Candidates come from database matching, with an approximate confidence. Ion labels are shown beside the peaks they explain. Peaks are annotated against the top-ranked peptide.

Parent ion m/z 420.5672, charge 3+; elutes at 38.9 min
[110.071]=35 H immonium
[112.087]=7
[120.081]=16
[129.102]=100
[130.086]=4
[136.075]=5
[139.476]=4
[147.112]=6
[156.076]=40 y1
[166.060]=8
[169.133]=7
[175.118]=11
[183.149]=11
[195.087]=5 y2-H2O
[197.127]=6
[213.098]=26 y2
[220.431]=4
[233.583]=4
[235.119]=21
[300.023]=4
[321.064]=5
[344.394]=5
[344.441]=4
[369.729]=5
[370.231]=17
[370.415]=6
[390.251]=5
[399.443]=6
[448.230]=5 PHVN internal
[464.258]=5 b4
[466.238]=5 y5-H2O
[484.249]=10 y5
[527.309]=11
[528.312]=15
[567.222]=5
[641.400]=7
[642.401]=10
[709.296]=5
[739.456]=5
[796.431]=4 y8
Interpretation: TKPHVNVGTIGH
Chance of being right: 0.80
Competing matches: other (0.20)

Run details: Experimental condition: material: cell-free expression reaction (PURE system); time: 16 h at 37 °C; extract: tryptic digest. The peptides result from digestion with trypsin. These spectra were measured on Q Exactive.